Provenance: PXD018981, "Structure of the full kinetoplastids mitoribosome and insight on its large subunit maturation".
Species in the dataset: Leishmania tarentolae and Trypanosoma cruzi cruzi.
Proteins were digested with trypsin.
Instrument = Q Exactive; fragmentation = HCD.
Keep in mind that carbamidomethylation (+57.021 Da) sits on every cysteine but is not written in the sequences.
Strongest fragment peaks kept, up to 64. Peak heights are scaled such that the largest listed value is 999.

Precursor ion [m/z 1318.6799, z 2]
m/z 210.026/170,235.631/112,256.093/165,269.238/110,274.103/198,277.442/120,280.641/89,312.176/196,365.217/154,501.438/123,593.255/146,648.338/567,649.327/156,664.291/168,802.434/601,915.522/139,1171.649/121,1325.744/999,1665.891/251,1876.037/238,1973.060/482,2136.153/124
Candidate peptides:
- DSAVGYAPPLGPADPVDVIPFFVHR	fairly confident
Modifications: none; Formula: C124H182N30O34; Bonds covered: 8 of 24; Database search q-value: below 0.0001; Protein match: Uncharacterized protein (LtaPh_0805500, A0A640KEM1); Residues: 174-198; Taxon: Leishmania tarentolae; Neutral mass: 2635.345 Da
Annotated peaks: 256.093 = b3-H2O; 274.103 = b3; 312.176 = y2; 365.217 = int PPLG; 593.255 = b6; 664.291 = b7; 802.434 = y6; 915.522 = y7; 1325.744 = y11; 1665.891 = y15; 1973.060 = y18